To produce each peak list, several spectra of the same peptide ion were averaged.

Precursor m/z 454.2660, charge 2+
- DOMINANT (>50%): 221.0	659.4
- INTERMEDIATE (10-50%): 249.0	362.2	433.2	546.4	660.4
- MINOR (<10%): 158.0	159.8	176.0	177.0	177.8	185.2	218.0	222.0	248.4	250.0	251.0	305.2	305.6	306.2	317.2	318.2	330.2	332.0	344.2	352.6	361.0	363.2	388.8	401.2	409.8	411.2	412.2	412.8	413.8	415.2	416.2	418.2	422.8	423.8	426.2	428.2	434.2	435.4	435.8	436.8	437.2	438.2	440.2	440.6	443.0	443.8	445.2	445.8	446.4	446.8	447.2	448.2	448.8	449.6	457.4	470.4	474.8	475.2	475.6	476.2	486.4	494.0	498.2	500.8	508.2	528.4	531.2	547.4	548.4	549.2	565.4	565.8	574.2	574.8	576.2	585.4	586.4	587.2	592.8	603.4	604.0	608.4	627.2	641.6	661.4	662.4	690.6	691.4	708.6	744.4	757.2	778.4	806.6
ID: TFLLQSAK
How sure: high, 99%
Order not fixed by the main ion series: T1-F2, S6-K8
Peak annotations:
- 659.4: y6
- 221.0: a2
- 249.0: b2
- 660.4: y6 M+1
- 546.4: y5
- 362.2: b3
- 433.2: y4
- 547.4: y5 M+1
- 445.2: prec-H2O++
- 305.2: y3
- 475.2: b4
- 585.4: b5-H2O
- 415.2: y4-H2O
- 434.2: y4 M+1
- 603.4: b5
- 363.2: b3 M+1

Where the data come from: Species of origin: Danio rerio. The peptide ions were fragmented by CID. Fragments were measured at unit resolution, so match them within 0.5 m/z.